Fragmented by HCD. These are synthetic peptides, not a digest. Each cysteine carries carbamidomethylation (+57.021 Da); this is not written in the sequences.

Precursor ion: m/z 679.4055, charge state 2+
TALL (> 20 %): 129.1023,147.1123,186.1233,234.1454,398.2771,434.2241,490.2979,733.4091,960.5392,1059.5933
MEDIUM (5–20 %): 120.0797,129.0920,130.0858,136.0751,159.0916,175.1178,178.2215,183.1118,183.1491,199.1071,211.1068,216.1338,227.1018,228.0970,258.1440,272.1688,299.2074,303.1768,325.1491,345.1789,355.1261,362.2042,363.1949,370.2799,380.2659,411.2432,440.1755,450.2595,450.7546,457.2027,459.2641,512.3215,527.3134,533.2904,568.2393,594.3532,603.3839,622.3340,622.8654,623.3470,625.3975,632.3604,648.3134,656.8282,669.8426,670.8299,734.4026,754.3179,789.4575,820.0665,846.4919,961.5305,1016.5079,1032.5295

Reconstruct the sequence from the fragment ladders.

At charge 2+, a precursor m/z of 679.4055 gives a neutral mass of 1356.796 Da.

y ions read from the C-terminal end; the starting point is water plus a proton (19.018):
y1 147.1123: +128.0945 = K
y2 234.1454: +87.0331 = S
y4 434.2241: +200.0787 = maybe A + E; order not shown
y5 533.2904: +99.0663 = V
y6 632.3604: +99.0700 = V
y7 733.4091: +101.0487 = T
y8 846.4919: +113.0828 = L/I
y9 960.5392: +114.0473 = N
y10 1059.5933: +99.0541 = V
Whole peptide (MH+) minus the last y ion: 298.21 = a stretch of undetermined residues

b-ion series, N-terminus onward, starting at 1.007 (a proton):
b(n) 299.2074: +298.2001 = a stretch of undetermined residues
b(n) 398.2771: +99.0697 = V
b(n) 512.3215: +114.0444 = N
b(n) 625.3975: +113.0760 = L/I

What the steps support is [gap 298.2001]VNLTVV[gap 200.0787]SK; they leave the rest open. Any L could be I.

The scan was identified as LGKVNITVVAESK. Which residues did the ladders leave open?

LGK accounts for the 298.2001 gap (calc. 298.200).
AE accounts for the 200.0787 gap (calc. 200.080).
Calculated mass 1356.798 Da; observed 1356.796 Da.

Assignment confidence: confident, 99%
Explained peaks:
y1	147.1123
y2	234.1454
y4	434.2241
y5	533.2904
y6	632.3604
y7	733.4091
y8	846.4919
y9	960.5392
y10	1059.5933
y11²⁺	594.3532
y12²⁺	622.8654
b3	299.2074
b4	398.2771
b5	512.3215
b6	625.3975
y1-H2O	129.1023
y1-NH3	130.0858
y2-H2O	216.1338
y3-H2O	345.1789
b4-H2O	380.2659
a4	370.2799